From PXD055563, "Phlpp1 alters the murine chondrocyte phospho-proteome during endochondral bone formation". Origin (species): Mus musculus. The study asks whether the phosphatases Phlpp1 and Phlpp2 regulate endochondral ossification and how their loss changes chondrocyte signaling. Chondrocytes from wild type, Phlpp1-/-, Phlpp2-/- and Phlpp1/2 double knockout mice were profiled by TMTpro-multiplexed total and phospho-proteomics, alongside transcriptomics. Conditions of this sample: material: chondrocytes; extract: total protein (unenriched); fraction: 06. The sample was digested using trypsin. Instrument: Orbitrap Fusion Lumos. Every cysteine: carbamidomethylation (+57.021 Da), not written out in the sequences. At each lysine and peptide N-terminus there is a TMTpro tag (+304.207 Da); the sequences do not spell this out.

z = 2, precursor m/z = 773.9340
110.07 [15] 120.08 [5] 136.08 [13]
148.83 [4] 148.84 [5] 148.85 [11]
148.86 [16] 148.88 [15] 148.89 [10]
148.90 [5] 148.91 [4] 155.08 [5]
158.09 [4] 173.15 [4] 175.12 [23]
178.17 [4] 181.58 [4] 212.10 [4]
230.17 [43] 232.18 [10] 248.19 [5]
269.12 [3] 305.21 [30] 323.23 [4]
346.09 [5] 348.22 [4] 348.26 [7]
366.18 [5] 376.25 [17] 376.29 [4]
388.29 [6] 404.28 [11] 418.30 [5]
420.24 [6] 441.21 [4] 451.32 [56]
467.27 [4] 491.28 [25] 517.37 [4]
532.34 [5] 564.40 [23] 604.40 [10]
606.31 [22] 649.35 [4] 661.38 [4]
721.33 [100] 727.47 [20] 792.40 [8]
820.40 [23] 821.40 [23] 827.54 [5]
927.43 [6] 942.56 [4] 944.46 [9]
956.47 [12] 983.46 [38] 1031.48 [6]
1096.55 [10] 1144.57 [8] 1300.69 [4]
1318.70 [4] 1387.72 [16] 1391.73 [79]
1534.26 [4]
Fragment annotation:
451.32	y1
564.40	y2
727.47	y3
376.25	b1
491.28	b2
606.31	b3
721.33	b4
820.40	b5
983.46	b6
1096.55	b7
348.26	a1
792.40	a5
346.09	internal DDD
136.08	immonium Y
305.21	cleaved tag
821.40	b5 M+1
Proposed sequence: ADDDVYIK
ID confidence: high, 99%
Calculated mass: 1545.8536 Da
Precursor error: -0.1 ppm
Bond coverage: 7 of 7
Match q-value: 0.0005
Precursor neutral mass: 1545.853 Da